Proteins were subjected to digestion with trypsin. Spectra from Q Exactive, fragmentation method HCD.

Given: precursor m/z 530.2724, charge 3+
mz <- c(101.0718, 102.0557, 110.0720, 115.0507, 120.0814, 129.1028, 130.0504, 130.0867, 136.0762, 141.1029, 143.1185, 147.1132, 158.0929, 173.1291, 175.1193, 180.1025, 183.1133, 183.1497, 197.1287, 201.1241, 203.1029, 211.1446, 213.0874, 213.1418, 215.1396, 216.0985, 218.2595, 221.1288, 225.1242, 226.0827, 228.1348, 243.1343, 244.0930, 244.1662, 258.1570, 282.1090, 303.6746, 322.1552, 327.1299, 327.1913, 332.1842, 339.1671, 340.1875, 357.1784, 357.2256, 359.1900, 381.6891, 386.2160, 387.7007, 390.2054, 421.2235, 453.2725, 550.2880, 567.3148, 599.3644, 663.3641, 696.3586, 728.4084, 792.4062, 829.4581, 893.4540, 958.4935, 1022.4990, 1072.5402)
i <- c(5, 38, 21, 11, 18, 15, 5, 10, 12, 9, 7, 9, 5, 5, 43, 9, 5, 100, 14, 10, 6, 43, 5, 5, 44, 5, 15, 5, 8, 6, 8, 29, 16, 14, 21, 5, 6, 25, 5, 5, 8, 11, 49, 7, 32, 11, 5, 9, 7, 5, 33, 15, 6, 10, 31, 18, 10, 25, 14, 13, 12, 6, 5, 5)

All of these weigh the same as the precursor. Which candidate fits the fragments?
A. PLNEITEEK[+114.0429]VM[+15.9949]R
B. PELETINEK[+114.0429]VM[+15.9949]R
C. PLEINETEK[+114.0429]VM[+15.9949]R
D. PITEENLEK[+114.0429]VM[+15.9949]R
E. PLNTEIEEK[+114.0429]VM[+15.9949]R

It is C, PLEINETEK[+114.0429]VM[+15.9949]R.

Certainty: 99%
Peak annotations:
175.1193 → y1
322.1552 → y2
421.2235 → y3
663.3641 → y4
332.1842 → y4++
792.4062 → y5
893.4540 → y6
1022.4990 → y7
211.1446 → b2
340.1875 → b3
453.2725 → b4
567.3148 → b5
696.3586 → b6
158.0929 → y1-NH3
258.1570 → y2-CH4SO
357.2256 → y3-CH4SO
599.3644 → y4-CH4SO
728.4084 → y5-CH4SO
387.7007 → y5-H2O++
829.4581 → y6-CH4SO
958.4935 → y7-CH4SO
1072.5402 → y8-CH4SO
550.2880 → b5-NH3
183.1497 → a2
215.1396 → LE-CO internal
216.0985 → NE-CO internal
225.1242 → LE-H2O internal
226.0827 → NE-H2O internal
228.1348 → IN internal
243.1343 → LE internal
244.0930 → NE internal
339.1671 → EIN-H2O internal
357.1784 → EIN internal
102.0557 → imm E